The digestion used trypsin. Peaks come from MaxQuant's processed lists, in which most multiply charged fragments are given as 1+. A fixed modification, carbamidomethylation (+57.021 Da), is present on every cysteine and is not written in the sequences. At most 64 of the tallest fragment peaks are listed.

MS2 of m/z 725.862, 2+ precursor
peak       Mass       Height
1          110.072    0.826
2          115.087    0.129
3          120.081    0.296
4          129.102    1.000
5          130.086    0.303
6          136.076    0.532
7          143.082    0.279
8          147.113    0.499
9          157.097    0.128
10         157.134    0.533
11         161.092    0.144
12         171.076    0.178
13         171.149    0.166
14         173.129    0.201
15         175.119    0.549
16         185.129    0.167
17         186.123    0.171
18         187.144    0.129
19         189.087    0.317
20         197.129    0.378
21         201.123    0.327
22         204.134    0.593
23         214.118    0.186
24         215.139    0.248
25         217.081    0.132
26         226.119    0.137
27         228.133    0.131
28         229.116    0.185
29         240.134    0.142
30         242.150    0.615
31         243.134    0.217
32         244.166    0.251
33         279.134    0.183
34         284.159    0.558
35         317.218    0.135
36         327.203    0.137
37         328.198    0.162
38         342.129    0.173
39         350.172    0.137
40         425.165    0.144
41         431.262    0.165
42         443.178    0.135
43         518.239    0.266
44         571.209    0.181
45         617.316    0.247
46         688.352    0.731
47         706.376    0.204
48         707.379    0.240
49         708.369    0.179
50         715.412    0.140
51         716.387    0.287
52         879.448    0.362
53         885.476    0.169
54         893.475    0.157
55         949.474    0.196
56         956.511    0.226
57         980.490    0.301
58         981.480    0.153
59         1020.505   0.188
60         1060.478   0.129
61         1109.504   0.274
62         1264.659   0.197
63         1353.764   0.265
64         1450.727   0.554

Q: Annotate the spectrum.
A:
147.113 y1
204.134 y2
317.218 y3
431.262 y4
715.412 y7
949.474 y9
1020.505 y10
189.087 b2
129.102 y1-H2O
130.086 y1-NH3
186.123 y2-H2O
885.476 y9-CH4SO
956.511 y10-CH4SO
171.076 b2-H2O
284.159 b3-H2O
161.092 a2
1450.727 precursor

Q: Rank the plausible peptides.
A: TSLEASM[+15.9949]GNLNIGK
Confidence: 99%
Other contenders: nothing close

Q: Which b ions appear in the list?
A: b2.